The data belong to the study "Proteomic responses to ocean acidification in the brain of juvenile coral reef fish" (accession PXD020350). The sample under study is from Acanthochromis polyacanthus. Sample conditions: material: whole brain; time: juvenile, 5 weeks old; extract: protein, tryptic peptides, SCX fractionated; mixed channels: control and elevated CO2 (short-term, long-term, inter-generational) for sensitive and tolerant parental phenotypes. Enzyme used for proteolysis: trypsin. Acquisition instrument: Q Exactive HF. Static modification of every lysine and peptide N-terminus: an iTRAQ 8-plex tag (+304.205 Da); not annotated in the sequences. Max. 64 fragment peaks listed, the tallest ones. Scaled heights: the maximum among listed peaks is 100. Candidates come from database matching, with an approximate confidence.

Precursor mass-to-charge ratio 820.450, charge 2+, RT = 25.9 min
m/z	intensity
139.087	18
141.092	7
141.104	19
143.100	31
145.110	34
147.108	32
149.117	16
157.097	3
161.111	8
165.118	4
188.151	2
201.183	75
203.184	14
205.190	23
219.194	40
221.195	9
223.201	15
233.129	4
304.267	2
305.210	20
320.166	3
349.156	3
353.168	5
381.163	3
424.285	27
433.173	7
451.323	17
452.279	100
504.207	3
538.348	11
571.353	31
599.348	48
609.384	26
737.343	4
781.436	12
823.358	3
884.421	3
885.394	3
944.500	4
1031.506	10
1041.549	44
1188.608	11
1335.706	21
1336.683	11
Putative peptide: FFPYGDASK
Estimated confidence: almost certain
Alternative assignments: n/a
Formula: C64[13C]14H114N16[15N]2O20
Calculated monoisotopic mass: 1638.8867 Da
Neutral mass: 1638.885 Da
Residues the ladder does not order: G5-D6
Peak annotations:
m/z 451.323: y1
m/z 538.348: y2
m/z 609.384: y3
m/z 781.436: y5
m/z 944.500: y6
m/z 1041.549: y7
m/z 1188.608: y8
m/z 452.279: b1
m/z 599.348: b2
m/z 1031.506: b6
m/z 424.285: a1
m/z 571.353: a2
m/z 433.173: internal PYGD
m/z 504.207: internal PYGDA
m/z 305.210: tag ion